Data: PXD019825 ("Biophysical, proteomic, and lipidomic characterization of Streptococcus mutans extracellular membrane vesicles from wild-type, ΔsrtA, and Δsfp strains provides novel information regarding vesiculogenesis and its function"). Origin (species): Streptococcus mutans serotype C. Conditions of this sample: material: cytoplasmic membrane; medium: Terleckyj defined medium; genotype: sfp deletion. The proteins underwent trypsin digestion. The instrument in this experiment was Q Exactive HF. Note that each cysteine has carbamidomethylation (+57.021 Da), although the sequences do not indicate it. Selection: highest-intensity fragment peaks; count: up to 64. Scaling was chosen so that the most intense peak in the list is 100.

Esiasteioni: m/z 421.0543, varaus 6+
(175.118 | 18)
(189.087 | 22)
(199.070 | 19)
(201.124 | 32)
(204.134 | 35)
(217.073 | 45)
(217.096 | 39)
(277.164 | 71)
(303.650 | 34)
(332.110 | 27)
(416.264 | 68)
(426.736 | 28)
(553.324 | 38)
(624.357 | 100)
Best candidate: KHENNQVKLNFTSEDLAHQIR 0.90
Modified residues: none
Elemental formula: C108H173N35O35
Precursor mass error: -0.5 ppm
Cleavages seen: 5 of 20
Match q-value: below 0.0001
Protein's organism: Streptococcus mutans
Precursor neutral mass: 2520.282 Da
Stretches of unproven order: K1-E14, D15-L16, Q19-I20
Peak annotations: 175.118 -> y1 | 189.087 -> internal TS | 277.164 -> y4++ | 332.110 -> internal SED | 416.264 -> y3 | 426.736 -> y7++ | 553.324 -> y4 | 624.357 -> y5